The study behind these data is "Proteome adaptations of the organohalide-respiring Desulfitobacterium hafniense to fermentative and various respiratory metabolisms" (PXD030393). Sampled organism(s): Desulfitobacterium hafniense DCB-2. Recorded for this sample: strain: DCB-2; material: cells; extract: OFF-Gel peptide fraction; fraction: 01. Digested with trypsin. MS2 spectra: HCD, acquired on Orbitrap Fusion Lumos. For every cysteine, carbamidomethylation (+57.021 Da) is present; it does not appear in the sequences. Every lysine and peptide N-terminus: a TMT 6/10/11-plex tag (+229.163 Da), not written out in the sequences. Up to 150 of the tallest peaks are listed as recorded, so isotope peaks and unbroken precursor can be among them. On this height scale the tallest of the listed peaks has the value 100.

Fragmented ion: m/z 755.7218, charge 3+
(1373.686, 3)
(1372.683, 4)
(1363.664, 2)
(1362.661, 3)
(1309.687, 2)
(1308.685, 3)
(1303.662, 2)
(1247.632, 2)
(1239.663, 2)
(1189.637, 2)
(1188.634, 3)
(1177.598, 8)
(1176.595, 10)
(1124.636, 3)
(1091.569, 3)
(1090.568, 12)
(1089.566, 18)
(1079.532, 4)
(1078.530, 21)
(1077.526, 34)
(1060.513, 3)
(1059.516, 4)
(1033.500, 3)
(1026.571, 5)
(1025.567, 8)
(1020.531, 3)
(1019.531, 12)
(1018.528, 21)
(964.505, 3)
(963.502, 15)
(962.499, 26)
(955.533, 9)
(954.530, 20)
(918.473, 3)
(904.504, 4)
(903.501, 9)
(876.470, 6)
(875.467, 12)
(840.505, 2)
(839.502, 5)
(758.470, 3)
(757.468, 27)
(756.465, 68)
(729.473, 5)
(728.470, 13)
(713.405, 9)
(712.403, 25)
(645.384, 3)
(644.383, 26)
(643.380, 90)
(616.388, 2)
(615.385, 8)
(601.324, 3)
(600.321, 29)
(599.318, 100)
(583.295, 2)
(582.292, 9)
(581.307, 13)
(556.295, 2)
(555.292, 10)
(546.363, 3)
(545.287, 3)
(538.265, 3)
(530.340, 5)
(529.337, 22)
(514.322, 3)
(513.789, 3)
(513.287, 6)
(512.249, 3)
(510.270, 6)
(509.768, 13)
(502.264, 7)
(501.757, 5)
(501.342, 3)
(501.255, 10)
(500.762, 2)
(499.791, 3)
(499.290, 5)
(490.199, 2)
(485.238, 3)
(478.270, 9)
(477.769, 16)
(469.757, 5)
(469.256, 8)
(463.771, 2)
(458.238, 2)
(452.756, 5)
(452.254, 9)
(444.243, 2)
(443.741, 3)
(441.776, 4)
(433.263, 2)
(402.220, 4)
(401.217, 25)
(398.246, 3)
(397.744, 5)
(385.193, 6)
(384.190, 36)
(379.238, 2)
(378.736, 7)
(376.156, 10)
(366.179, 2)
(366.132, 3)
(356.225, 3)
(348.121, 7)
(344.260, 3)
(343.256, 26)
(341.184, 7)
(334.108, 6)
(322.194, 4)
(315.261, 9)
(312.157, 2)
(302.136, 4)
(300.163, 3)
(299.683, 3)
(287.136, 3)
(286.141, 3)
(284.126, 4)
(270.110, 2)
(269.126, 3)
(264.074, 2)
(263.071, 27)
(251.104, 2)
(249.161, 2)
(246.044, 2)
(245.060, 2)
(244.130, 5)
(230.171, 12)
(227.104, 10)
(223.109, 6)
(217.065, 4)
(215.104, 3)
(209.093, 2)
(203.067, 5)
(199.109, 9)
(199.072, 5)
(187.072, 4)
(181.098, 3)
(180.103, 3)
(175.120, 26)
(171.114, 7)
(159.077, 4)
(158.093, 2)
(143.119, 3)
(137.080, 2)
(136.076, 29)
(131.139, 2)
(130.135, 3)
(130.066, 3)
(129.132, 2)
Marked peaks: tag reporter (129.13); tag reporter (130.14); tag reporter (131.14); immonium Y (136.08); immonium Y 13C (137.08); int. AV-CO (143.12); y1-NH3 (158.09); int. DA-CO (159.08); int. AV (171.11); y1 (175.12); int. PT-H2O (181.10); int. DA (187.07); int. PT (199.11); int. DS (203.07); int. PE-H2O (209.09); int. VD (215.10); int. SY-CO (223.11); int. PE (227.10); cleaved tag (230.17); int. SY (251.10); int. M[Oxidation]D (263.07); int. M[Oxidation]D 13C (264.07); int. VDS-H2O (284.13); int. DAV (286.14); y2-NH3 (287.14); y5++ (300.16); int. VDS (302.14); a1 (315.26); int. M[Oxidation]DA (334.11); b1 (343.26); b1 13C (344.26); int. DSY-H2O (348.12); int. DSY (366.13); int. LM[Oxidation]D (376.16); y3-NH3 (384.19); y3-NH3 13C (385.19); y3 (401.22); y3 13C (402.22); y4-NH3 (485.24); int. NLM[Oxidation]D (490.20); a2 (501.34); b2 (529.34); b2 13C (530.34); y5-H2O (581.31); y5-NH3 (582.29); y5-NH3 13C (583.30); y5 (599.32); y5 13C (600.32); y5 13C2 (601.32); a3 (615.39); a3 13C (616.39); b3 (643.38); b3 13C (644.38); b3 13C2 (645.38); y6 (712.40); y6 13C (713.41); b5-CH4SO (839.50); b5-CH4SO 13C (840.51); y7 (875.47); y7 13C (876.47); b5 (903.50); b5 13C (904.50); b6-CH4SO (954.53); b6-CH4SO 13C (955.53); y8 (962.50); y8 13C (963.50); y8 13C2 (964.51); b6 (1018.53); b6 13C (1019.53); b6 13C2 (1020.53); b7-CH4SO (1025.57); b7-CH4SO 13C (1026.57); y9-H2O (1059.52); y9-H2O 13C (1060.51); y9 (1077.53); y9 13C (1078.53); y9 13C2 (1079.53); b7 (1089.57); b7 13C (1090.57); b7 13C2 (1091.57); b8-CH4SO (1124.64); y10 (1176.60); y10 13C (1177.60); b8 (1188.63); b8 13C (1189.64); b9-CH4SO (1239.66); y11 (1247.63); b9 (1303.66); y12 (1362.66); y12 13C (1363.66); b10-H2O (1372.68); b10-H2O 13C (1373.69)
Sequence: IWNLM[Oxidation]DAVDSYIPTPER
Match confidence: very high
Modified residues: oxidation on M5 | Chemical formula: C99[13C]4H158N23[15N]O31S | Monoisotopic mass: 2264.1350 Da | Mass error: +3.8 ppm | Bond coverage: 13 of 16 | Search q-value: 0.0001